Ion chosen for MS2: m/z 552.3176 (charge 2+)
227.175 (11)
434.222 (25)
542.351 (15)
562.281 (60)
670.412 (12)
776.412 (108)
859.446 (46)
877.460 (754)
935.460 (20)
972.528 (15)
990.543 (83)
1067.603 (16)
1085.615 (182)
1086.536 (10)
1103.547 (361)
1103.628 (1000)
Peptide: LITK(+86.04)QTGEK
Estimated confidence: 90%
Mods: hydroxyisobutyrylation on K4 | Chemical formula: C48H86N12O17 | Calculated monoisotopic mass: 1102.6234 Da | Mass error: -2.5 ppm | Matched intensity: 78% | Bonds covered: 5 of 8
Peak assignments:
227.175: b2
434.222: y4
542.351: b4
562.281: y5
670.412: b5
776.412: y6
859.446: y7-H2O
877.460: y7
972.528: y8-H2O
990.543: y8
1103.628: parent

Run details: Source species: Mus musculus. Sample conditions: material: kidney. Peptides were produced with trypsin as the protease. For these measurements the instrument was timsTOF Pro. Charge deconvolution was applied to those fragments whose charge was readable.